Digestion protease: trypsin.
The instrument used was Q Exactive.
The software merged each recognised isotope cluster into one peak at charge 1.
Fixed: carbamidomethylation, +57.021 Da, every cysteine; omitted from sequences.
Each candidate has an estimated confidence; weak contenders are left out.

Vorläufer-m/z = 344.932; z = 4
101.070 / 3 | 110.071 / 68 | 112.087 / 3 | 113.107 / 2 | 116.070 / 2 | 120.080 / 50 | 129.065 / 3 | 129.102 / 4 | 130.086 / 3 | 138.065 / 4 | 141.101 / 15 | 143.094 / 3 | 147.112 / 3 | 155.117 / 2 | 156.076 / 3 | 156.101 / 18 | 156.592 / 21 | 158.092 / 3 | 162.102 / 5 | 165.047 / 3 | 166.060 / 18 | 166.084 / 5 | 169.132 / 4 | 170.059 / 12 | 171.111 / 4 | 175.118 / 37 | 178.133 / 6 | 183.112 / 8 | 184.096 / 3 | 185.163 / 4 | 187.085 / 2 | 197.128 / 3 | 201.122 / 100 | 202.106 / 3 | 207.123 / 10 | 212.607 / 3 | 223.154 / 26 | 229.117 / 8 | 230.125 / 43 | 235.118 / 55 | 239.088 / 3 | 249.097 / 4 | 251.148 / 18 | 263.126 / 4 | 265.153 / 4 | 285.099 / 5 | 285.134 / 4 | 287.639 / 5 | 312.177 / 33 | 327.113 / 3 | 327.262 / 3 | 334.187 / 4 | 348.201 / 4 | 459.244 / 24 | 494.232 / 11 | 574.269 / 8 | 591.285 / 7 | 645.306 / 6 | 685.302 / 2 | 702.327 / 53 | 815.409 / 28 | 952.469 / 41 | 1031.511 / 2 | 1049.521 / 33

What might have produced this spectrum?
DIVPHIGADFHR
Confidence: near certain
Next best: n/a

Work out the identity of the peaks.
{"a2": 201.122, "H immonium": 110.071, "PH internal": 235.118, "y6": 702.327, "F immonium": 120.080, "y3^2": 230.125, "y8": 952.469, "y1": 175.118, "y2": 312.177, "y9": 1049.521, "y7": 815.409, "HI-CO internal": 223.154, "y3": 459.244, "y2^2": 156.592, "HI internal": 251.148, "PH-CO internal": 207.123, "y4": 574.269, "b2": 229.117, "PHIGAD internal": 591.285, "y5": 645.306, "y4^2": 287.639, "VP-CO internal": 169.132, "VPH internal": 334.187, "PHI internal": 348.201, "FH internal": 285.134, "IG internal": 171.111, "GA-CO internal": 101.070, "y1-NH3": 158.092, "GA internal": 129.065, "R-NH3 immonium": 112.087, "VP internal": 197.128, "y6-NH3": 685.302, "y9-H2O": 1031.511}

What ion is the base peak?
The ion at m/z 201.122 is a2, corresponding to the first 2 residues (DI), charge 1+, minus CO.

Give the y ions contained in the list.
y1, y2, y3, y4, y5, y6, y7, y8 and y9.

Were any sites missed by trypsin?
No missed cleavages.

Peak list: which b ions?
b2.